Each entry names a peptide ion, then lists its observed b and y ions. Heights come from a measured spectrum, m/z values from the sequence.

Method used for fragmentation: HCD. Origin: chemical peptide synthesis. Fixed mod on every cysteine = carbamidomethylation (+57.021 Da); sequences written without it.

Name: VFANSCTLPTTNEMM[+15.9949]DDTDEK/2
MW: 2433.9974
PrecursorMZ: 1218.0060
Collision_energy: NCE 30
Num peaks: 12
247.144 25 b2+
318.181 8 b3+
432.224 8 b4+
492.230 10 y4+
519.256 8 b5+
607.257 11 y5+
722.284 18 y6+
869.319 11 y7+
1000.360 20 y8+
1243.445 7 y10+
1344.493 16 y11+
1542.593 100 y13+

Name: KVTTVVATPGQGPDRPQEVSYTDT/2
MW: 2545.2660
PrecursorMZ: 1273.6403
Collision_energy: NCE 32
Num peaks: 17
228.171 47 b2+
235.092 5 y2+
329.218 59 b3+
336.140 6 y3+
430.266 38 b4+
499.203 4 y4+
529.334 100 b5+
628.403 61 b6+
699.440 54 b7+
800.488 50 b8+
814.346 5 y7+
873.900 3 y16++
931.492 5 b18++
981.026 3 b19++
1039.458 7 y9+
1082.620 3 b11+
1195.559 58 y10+

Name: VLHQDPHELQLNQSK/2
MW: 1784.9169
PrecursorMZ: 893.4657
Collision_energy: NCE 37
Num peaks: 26
147.113 9 y1+
213.160 3 b2+
234.145 28 y2+
350.219 100 b3+
362.203 10 y3+
476.246 35 y4+
478.277 15 b4+
478.733 17 b8++
535.275 3 b9++
589.330 25 y5+
593.304 80 b5+
597.317 9 y10++
599.304 15 b10++
655.846 3 b11++
717.389 23 y6+
787.390 23 y13++
827.416 10 b7+
830.473 21 y7+
956.458 18 b8+
959.516 19 y8+
1069.542 12 b9+
1096.575 18 y9+
1193.627 84 y10+
1197.601 16 b10+
1308.654 13 y11+
1424.728 4 b12+

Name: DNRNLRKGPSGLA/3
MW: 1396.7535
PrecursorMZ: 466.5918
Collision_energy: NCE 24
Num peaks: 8
203.139 10 y2+
385.207 5 b6++
449.254 5 b7++
477.765 3 b8++
569.807 21 b10++
598.318 86 b11++
641.871 6 y12++
654.860 100 b12++

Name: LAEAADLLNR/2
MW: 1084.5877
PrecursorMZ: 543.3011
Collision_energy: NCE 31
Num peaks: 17
175.119 8 y1+
185.128 72 b2+
289.162 16 y2+
314.171 23 b3+
351.201 1 y6++
385.208 10 b4+
386.719 1 y7++
402.246 27 y3+
456.245 1 b5+
515.330 45 y4+
571.272 1 b6+
630.357 50 y5+
684.356 3 b7+
701.394 69 y6+
772.431 86 y7+
901.474 100 y8+
972.511 47 y9+

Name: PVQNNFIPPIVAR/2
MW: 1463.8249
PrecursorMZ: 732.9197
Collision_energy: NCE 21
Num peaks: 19
175.119 2 y1+
197.128 3 b2+
246.156 3 y2+
325.187 13 b3+
345.224 7 y3+
439.230 4 b4+
553.273 7 b5+
555.361 4 y5+
634.859 21 y11++
652.414 100 y6+
700.341 14 b6+
765.498 20 y7+
813.425 38 b7+
912.567 9 y8+
1026.609 6 y9+
1140.652 9 y10+
1219.683 2 b11+
1268.711 3 y11+
1290.720 3 b12+

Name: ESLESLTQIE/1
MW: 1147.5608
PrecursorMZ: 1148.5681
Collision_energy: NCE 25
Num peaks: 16
148.060 4 y1+
217.082 2 b2+
261.145 10 y2+
330.166 20 b3+
389.203 15 y3+
459.209 21 b4+
490.251 39 y4+
546.241 20 b5+
603.335 14 y5+
659.325 54 b6+
690.367 16 y6+
760.372 47 b7+
819.409 7 y7+
888.431 89 b8+
932.494 4 y8+
1001.515 100 b9+

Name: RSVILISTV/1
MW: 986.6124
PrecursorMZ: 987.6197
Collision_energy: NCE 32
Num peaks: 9
118.086 6 y1+
219.134 25 y2+
306.166 24 y3+
343.209 30 b3+
456.293 50 b4+
569.377 78 b5+
682.461 67 b6+
769.493 54 b7+
870.541 100 b8+

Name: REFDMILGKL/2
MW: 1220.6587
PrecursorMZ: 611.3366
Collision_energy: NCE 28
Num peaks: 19
132.102 2 y1+
260.197 20 y2+
286.151 1 b2+
317.218 28 y3+
396.689 2 b6++
430.302 13 y4+
433.219 1 b3+
453.231 2 b7++
481.742 1 b8++
543.386 1 y5+
545.789 3 b9++
548.246 23 b4+
674.427 7 y6+
679.287 25 b5+
792.371 70 b6+
905.455 100 b7+
962.476 77 b8+
1065.565 1 y9+
1090.571 6 b9+

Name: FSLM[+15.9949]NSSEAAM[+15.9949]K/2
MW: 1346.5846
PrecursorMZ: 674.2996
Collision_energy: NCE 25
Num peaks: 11
147.113 36 y1+
235.108 29 b2+
294.148 31 y2+
365.185 25 y3+
436.222 24 y4+
495.227 33 b4+
500.707 27 y9++
557.249 100 y10++
739.329 28 y7+
853.372 90 y8+
1000.407 62 y9+

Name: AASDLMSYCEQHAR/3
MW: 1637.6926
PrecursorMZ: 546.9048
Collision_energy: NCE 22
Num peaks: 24
143.081 16 b2+
175.119 1 y1+
230.114 2 b3+
246.156 1 y2+
256.140 1 y4++
345.140 3 b4+
383.215 1 y3+
400.677 1 y6++
458.225 3 b5+
482.209 3 y7++
511.274 1 y4+
525.725 15 y8++
589.265 1 b6+
591.245 30 y9++
640.316 1 y5+
647.787 16 y10++
697.279 1 b12++
705.300 15 y11++
748.816 100 y12++
784.335 9 y13++
800.347 1 y6+
963.410 1 y7+
1050.442 2 y8+
1181.483 1 y9+

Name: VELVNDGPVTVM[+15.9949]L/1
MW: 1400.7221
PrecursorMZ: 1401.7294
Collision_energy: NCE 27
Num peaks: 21
229.118 7 b2+
279.137 26 y2+
342.202 23 b3+
378.206 17 y3+
441.271 16 b4+
479.253 36 y4+
555.314 12 b5+
578.322 1 y5+
670.341 30 b6+
675.375 100 y6+
727.362 25 b7+
732.396 91 y7+
824.415 20 b8+
847.423 26 y8+
923.483 53 b9+
961.466 57 y9+
1024.531 39 b10+
1060.534 14 y10+
1123.599 36 b11+
1173.618 10 y11+
1270.635 16 b12+

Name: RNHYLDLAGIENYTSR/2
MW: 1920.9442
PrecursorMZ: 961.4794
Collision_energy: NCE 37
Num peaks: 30
175.119 36 y1+
262.151 9 y2+
271.151 12 b2+
363.199 14 y3+
408.210 7 b3+
492.257 8 b8++
520.767 33 b9++
526.262 15 y4+
571.274 7 b4+
640.305 30 y5+
641.831 7 b11++
684.358 14 b5+
698.852 7 b12++
769.348 6 y6+
799.385 100 b6+
882.432 3 y7+
912.469 9 b7+
939.453 27 y8+
983.506 10 b8+
1010.490 21 y9+
1040.527 23 b9+
1123.574 93 y10+
1153.611 9 b10+
1238.601 22 y11+
1282.654 14 b11+
1351.685 19 y12+
1396.697 7 b12+
1514.749 17 y13+
1651.807 11 y14+
1765.850 12 y15+